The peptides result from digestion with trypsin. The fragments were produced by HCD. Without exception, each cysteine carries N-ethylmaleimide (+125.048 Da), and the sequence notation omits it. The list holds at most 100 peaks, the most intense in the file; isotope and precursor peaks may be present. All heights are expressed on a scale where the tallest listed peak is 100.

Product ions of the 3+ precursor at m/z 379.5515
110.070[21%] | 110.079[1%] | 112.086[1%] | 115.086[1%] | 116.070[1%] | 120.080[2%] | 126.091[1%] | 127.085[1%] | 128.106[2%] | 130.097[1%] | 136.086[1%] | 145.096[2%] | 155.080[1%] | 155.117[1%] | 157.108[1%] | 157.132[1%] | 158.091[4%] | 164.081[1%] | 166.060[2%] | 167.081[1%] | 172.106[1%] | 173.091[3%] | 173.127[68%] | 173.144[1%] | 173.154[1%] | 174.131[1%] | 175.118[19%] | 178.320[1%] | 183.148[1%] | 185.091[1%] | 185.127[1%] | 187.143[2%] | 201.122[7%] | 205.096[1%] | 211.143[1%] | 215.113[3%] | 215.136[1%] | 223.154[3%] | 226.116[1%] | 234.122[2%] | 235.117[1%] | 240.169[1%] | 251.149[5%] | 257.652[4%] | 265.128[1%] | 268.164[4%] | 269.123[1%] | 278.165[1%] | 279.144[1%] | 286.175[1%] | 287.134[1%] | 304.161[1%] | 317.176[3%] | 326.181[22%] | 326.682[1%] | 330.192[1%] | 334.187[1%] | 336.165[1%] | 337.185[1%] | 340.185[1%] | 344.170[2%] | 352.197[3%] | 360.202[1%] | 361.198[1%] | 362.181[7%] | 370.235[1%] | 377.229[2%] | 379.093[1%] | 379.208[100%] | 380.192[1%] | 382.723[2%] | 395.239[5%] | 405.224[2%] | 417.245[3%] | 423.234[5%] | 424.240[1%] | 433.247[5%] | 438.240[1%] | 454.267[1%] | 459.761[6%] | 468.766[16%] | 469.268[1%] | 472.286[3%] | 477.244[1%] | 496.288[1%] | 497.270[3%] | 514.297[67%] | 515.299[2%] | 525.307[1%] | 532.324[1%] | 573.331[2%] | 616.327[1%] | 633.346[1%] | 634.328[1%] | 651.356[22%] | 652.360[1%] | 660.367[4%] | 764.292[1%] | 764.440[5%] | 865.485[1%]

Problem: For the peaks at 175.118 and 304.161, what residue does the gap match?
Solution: A residue mass of 129.043, that of glutamate (E), matches the observed gap of 129.043.

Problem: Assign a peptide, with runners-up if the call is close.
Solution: SLATIHPIER 99%

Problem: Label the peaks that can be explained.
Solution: y1 (175.12); y2 (304.16); y3 (417.25); y4 (514.30); y4++ (257.65); y5 (651.36); y5++ (326.18); y6 (764.44); y6++ (382.72); y7 (865.49); y7++ (433.25); y8++ (468.77); y9++ (525.31); b2 (201.12); y1-H2O (157.11); y1-NH3 (158.09); y2-NH3 (287.13); y4-H2O (496.29); y4-NH3 (497.27); y5-H2O (633.35); y5-NH3 (634.33); y5-H2O++ (317.18); y8-H2O++ (459.76); a2 (173.13); internal-AT-CO (145.10); internal-AT-H2O (155.08); internal-LA-CO (157.13); internal-AT (173.09); internal-PI-CO (183.15); internal-LA (185.13); internal-PI (211.14); internal-IH-CO (223.15); internal-HP (235.12); internal-IH (251.15); internal-LAT-H2O (268.16); internal-LAT (286.18); internal-TIH-H2O (334.19); internal-PIE (340.19); internal-TIH (352.20); internal-ATIH (423.23); internal-HPIE (477.24); Imm-H (110.07); Imm-R-NH3 (112.09); a2 M+1 (174.13); y5++ M+1 (326.68); internal-ATIH M+1 (424.24); y8++ M+1 (469.27); y4 M+1 (515.30); y5 M+1 (652.36)

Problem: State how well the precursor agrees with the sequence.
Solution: Expected m/z 379.5523; deviation -2.0 ppm.

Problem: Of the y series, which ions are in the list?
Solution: y1, y2, y3, y4, y5, y6, y7, y8 and y9.

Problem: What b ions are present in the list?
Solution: b2.

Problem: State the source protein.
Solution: Chromatin structure-remodeling complex subunit RSC8 (Rt10032_c11g4528, A0A511KJF5, Rhodotorula toruloides), residues 112 to 121 (shared; other genes: 2).